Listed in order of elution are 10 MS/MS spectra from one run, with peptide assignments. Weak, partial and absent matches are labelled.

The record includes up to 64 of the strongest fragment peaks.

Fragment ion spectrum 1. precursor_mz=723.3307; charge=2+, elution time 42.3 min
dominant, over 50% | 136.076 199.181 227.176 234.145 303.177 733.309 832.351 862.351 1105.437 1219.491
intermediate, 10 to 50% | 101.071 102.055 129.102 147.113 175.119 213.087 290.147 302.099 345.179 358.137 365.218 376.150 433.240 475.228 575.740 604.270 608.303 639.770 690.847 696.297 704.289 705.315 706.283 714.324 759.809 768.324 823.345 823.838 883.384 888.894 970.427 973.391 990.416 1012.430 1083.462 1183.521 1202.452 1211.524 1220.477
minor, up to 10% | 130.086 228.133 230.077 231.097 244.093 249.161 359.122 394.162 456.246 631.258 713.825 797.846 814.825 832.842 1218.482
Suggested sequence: LLNDQEEEGN[+0.9840]QR (probable)
Explained intensity: 43%; Bonds covered: 9 of 11; Precursor neutral mass: 1444.647 Da
Annotation: a(2) (199.181) | y(10) (1219.491) | y(7) (862.351) | y(6) (733.309) | b(2) (227.176) | y(2) (303.177) | y(9) (1105.437) | y(1) (175.119) | y(5) (604.270) | y(8) (990.416) | p-H2O++ (714.324) | y(4) (475.228) | Imm-Q (101.071) | Imm-E (102.055) | internal-NDQ (358.137) | y(10)-NH3 (1202.452) | internal-EGN[+0.9840] (302.099) | y(8)-NH3 (973.391) | b(4) (456.246)

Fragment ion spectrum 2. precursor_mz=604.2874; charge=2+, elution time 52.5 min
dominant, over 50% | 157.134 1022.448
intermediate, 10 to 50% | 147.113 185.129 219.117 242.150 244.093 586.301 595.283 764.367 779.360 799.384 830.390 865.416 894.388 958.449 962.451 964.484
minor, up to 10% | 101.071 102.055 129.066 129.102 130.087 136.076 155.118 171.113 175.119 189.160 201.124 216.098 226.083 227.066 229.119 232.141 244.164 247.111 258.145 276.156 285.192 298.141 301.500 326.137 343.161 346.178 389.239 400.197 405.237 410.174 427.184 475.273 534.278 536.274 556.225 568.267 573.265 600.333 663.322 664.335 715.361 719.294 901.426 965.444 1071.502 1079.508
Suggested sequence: ALGADDQM[+15.9949]LEK selected as M+1 (secure)
Explained intensity: 57%; Bonds covered: 10 of 10; Precursor neutral mass: 1206.560 Da (M+1 peak)
Annotation: a(2) (157.134) | y(9) (1022.448) | y(9)-CH4SO (958.449) | b(2) (185.129) | y(7) (894.388) | b(3) (242.150) | y(1) (147.113) | internal-DQ (244.093) | y(7)-CH4SO (830.390) | y(6) (779.360) | y(1)-H2O (129.102) | Imm-Q (101.071) | y(5) (664.335) | y(2) (276.156) | y(1)-NH3 (130.087) | internal-GA (129.066) | y(3) (389.239) | y(4) (536.274) | y(8)-CH4SO (901.426) | y(6)-CH4SO (715.361) | y(2)-H2O (258.145) | internal-LG (171.113) | Imm-E (102.055) | y(5)-CH4SO (600.333) | y(10)++ (568.267) | internal-DQ-CO (216.098)

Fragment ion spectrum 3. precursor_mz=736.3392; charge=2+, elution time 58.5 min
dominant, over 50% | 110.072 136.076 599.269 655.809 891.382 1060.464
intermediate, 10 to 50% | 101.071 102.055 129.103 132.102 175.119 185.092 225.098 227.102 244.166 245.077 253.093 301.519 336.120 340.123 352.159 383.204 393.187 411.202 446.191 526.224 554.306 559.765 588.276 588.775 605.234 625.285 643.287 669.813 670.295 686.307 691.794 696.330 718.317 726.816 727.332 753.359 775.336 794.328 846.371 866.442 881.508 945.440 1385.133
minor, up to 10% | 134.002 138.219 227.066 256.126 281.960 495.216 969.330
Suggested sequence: VSSHDVAGLHDGYGG selected as M+1 (secure)
Explained intensity: 68%; Bonds covered: 11 of 14; Precursor neutral mass: 1470.664 Da (M+1 peak)
Annotation: Imm-H (110.072) | Imm-Y (136.076) | y(11) (1060.464) | y(12)++ (599.269) | b(5) (526.224) | y(8) (775.336) | b(12)++ isotope (588.775) | b(11)++ (559.765) | b(12)++ (588.276) | b(6) (625.285) | y(9) (846.371) | y(6) (605.234) | y(14)++ (686.307) | y(7) (718.317) | b(9) (866.442) | internal-SH (225.098) | y(10) (945.440) | internal-HD (253.093) | a(4) (383.204) | p-H2O++ (726.816) | b(4) (411.202) | b(7) (696.330) | p-NH3++ (727.332) | internal-DGY (336.120) | b(8) (753.359) | internal-SHD (340.123) | b(13)++ (669.813) | internal-HDV (352.159) | b(4)-H2O (393.187) | b(3)-H2O (256.126)

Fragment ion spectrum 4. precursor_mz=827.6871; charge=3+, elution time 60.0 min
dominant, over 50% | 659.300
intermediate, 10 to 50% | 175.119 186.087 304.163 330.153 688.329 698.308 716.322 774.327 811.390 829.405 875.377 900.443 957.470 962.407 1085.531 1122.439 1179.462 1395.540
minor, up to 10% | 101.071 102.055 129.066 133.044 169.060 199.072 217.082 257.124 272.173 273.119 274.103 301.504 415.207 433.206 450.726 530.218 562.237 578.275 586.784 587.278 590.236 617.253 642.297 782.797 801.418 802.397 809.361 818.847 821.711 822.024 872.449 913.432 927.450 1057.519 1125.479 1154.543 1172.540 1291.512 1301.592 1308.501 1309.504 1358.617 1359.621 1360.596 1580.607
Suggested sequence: ERDESVLAGQSEGC[+57.0215]STDPEEER selected as M+1 (secure)
Explained intensity: 91%; Bonds covered: 17 of 21; Precursor neutral mass: 2480.039 Da (M+1 peak)
Annotation: y(5) (659.300) | b(8) (900.443) | b(7) (829.405) | y(10) (1179.462) | y(8) (962.407) | b(6) (716.322) | y(7) (875.377) | b(9) (957.470) | b(10) (1085.531) | y(12) (1395.540) | y(6) (774.327) | y(5)++ (330.153) | y(1) (175.119) | y(9) (1122.439) | y(2) (304.163) | b(6)-H2O (698.308) | b(7)-H2O (811.390) | internal-GQ (186.087) | a(6) (688.329) | b(11)++ (586.784) | y(11) isotope (1309.504) | a(8) (872.449) | b(12) (1301.592) | b(11) (1172.540) | internal-ES (217.082) | Imm-Q (101.071) | y(3) (433.206) | y(14) (1580.607) | internal-AGQ (257.124) | y(11) (1308.501) | internal-AG (129.066) | a(1) (102.055) | b(8)++ (450.726) | b(7)++ (415.207) | internal-ES-H2O (199.072) | b(12)-H2O++ (642.297) | b(4) (530.218) | b(13) isotope (1359.621) | internal-SEG (274.103) | b(11)-H2O (1154.543) | b(5) (617.253) | y(10)++ (590.236) | b(11)-NH3++ (578.275) | b(13) (1358.617) | y(4)-NH3++ (273.119) | Imm-C(cam) (133.044)

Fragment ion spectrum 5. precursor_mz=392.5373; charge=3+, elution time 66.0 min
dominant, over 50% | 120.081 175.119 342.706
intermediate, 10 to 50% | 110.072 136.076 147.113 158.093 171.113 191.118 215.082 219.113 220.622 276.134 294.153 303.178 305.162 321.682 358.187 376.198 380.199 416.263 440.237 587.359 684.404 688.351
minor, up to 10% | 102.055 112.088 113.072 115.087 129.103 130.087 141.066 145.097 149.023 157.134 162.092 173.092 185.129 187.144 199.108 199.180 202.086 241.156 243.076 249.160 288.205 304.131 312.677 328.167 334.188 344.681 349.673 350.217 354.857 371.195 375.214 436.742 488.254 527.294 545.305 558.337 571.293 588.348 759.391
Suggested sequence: GT[-18.0106]YLATFHQR (probable)
Explained intensity: 50%; Bonds covered: 8 of 9; Precursor neutral mass: 1174.590 Da
Annotation: y(1) (175.119) | Imm-F (120.081) | Imm-Y (136.076) | Imm-H (110.072) | y(3) (440.237) | y(2) (303.178) | y(6)++ (380.199) | y(3)++ (220.622) | a(3) (276.134) | y(1)-NH3 (158.093) | y(5) (688.351) | y(4)++ (294.153) | y(5)++ (344.681) | y(6) (759.391) | b(2) (141.066) | b(3) (304.131) | internal-LA-CO (157.134) | b(6)-H2O (571.293) | internal-LA (185.129) | y(6)-H2O++ (371.195) | b(5) (488.254) | y(7)++ (436.742) | internal-AT (173.092) | internal-AT-CO (145.097) | Imm-R-NH3 (112.088) | a(2) (113.072)

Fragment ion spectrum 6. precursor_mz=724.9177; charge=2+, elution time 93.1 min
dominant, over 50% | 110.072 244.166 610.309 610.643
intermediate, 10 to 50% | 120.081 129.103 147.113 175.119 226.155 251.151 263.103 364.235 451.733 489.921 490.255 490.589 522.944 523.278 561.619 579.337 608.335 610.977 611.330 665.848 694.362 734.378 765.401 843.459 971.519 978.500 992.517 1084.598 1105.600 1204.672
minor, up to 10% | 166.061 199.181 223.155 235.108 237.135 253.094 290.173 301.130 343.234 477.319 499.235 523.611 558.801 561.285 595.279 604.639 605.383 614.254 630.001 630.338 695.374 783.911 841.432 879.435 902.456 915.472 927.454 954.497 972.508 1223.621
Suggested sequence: ILHLQGGGSEIVPK selected as M+1 (secure)
Explained intensity: 38%; Bonds covered: 8 of 13; Precursor neutral mass: 1447.821 Da (M+1 peak)
Annotation: y(2) (244.166) | Imm-H (110.072) | b(3) (364.235) | y(12)++ (611.330) | b(12) (1204.672) | b(11) (1105.600) | b(10) (992.517) | y(10) (971.519) | y(1) (147.113) | y(2)-H2O (226.155) | y(1)-H2O (129.103) | y(11) (1084.598) | y(9) (843.459) | b(4) (477.319) | a(2) (199.181) | b(5) (605.383) | y(3) (343.234) | y(10)-NH3 (954.497)

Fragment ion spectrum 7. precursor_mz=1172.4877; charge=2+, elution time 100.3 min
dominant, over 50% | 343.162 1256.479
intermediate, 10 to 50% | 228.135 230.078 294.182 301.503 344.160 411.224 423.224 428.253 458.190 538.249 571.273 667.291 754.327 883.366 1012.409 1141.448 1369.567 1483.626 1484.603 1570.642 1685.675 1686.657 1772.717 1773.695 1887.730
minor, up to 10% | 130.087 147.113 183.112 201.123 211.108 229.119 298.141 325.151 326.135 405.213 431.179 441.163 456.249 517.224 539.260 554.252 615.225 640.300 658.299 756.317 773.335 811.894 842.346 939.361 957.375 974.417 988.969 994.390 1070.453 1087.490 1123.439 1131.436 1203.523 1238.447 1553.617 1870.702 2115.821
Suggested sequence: LNDLDSDSNLDEEESEDEFK selected as M+1 (secure)
Explained intensity: 85%; Bonds covered: 18 of 19; Precursor neutral mass: 2342.961 Da (M+1 peak)
Annotation: b(3) (343.162) | y(10) (1256.479) | y(6) (754.327) | y(13) (1570.642) | y(9) (1141.448) | b(2) (228.135) | y(16) (1887.730) | y(7) (883.366) | y(8) (1012.409) | y(15) (1772.717) | y(11) (1369.567) | y(4) (538.249) | y(2) (294.182) | y(14) (1685.675) | y(12) (1483.626) | a(4) (428.253) | b(5) (571.273) | y(5) (667.291) | internal-NDLD (458.190) | y(3) (423.224) | internal-ND (230.078) | b(3)-NH3 (326.135) | y(1) (147.113) | internal-DL (229.119) | b(4) (456.249) | internal-DL-CO (201.123) | y(3)-H2O (405.213) | y(10)-H2O (1238.447) | b(2)-NH3 (211.108) | b(7) (773.335) | b(6)-H2O (640.300) | b(10) (1087.490) | y(9)-H2O (1123.439) | b(9) (974.417) | y(16)-NH3 (1870.702) | internal-DLDS (431.179) | y(8)-H2O (994.390) | b(5)-NH3 (554.252) | y(13)-NH3 (1553.617) | b(7)-NH3 (756.317) | y(1)-NH3 (130.087) | b(8)-H2O (842.346) | b(9)-NH3 (957.375) | y(18) (2115.821) | b(10)-NH3 (1070.453) | b(6) (658.299) | b(3)-H2O (325.151)

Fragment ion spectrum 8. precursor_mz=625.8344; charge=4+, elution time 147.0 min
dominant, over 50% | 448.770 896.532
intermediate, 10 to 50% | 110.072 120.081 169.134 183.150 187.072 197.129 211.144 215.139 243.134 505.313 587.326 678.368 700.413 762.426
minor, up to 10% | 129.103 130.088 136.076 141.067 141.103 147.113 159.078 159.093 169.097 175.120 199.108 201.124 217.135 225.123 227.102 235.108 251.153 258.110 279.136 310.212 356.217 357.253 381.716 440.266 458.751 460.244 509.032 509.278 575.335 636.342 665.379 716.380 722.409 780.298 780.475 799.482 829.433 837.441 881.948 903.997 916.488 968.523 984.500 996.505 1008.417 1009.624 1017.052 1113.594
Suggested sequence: GEAPLPEEDINKLFK[+57.0215]PPQPPAR (outside chance); or GEAPLPEEDINK[+57.0215]LFKPPQPPAR (outside chance)
Positional isomers that this scan does not fully resolve.
Precursor neutral mass: 2499.308 Da
Annotation for the first candidate: y(17)+++ (678.368) | Imm-F (120.081) | b(2) (187.072) | y(7) (762.426) | y(17)++ (1017.052) | y(7)++ (381.716) | a(2) (159.078) | y(1) (175.120) | y(15)++ (903.997) | y(16)++ (968.523) | y(4) (440.266) | b(3) (258.110) | y(19)-NH3++ (1113.594) | y(6) (665.379)

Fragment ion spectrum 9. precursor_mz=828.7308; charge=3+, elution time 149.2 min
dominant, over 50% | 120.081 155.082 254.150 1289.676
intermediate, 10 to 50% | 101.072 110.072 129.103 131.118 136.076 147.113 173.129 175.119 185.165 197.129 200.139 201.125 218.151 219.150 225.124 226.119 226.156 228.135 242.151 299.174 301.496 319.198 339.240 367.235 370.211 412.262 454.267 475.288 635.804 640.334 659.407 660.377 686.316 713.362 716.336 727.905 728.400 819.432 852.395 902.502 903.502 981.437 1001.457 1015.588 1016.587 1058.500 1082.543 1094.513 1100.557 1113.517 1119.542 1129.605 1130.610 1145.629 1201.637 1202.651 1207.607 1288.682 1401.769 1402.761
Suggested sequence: LQQLFN[+0.9840]HTM[+15.9949]FILEQEEYQR (probable)
Explained intensity: 22%; Bonds covered: 8 of 18; Precursor neutral mass: 2483.171 Da
Annotation: Imm-F (120.081) | b(2) (242.151) | y(8) (1094.513) | b(9)-NH3 (1113.517) | y(7) (981.437) | Imm-Y (136.076) | y(1) (175.119) | y(6) (852.395) | Imm-Q (101.072) | b(3) (370.211) | b(2)-NH3 (225.124) | y(15)++ (1001.457) | Imm-H (110.072) | y(9) (1207.607)

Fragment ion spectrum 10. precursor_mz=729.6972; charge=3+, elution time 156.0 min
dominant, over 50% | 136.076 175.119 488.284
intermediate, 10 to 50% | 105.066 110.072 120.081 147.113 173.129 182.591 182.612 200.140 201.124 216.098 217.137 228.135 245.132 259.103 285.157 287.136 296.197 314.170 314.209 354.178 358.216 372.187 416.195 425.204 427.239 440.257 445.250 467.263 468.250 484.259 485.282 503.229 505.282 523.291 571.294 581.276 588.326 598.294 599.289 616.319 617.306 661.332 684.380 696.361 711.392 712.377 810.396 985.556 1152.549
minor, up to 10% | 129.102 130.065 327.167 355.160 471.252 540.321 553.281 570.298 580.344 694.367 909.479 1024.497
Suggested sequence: NLTFNAPIYGADVNGTLYDK selected as M+1 (probable)
Explained intensity: 18%; Bonds covered: 8 of 19; Precursor neutral mass: 2186.070 Da (M+1 peak)
Annotation: Imm-Y (136.076) | Imm-F (120.081) | y(7) (810.396) | a(2) (200.140) | b(6) (661.332) | y(11) (1152.549) | y(1) (147.113) | y(6) (696.361) | b(2) (228.135) | y(3) (425.204) | y(9) (1024.497) | y(1)-H2O (129.102)

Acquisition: Recorded for this sample: organism: Gallus gallus; fraction: high-pH fraction 7. The proteins had been digested by trypsin. Mass spectrometer Q Exactive, fragmentation HCD.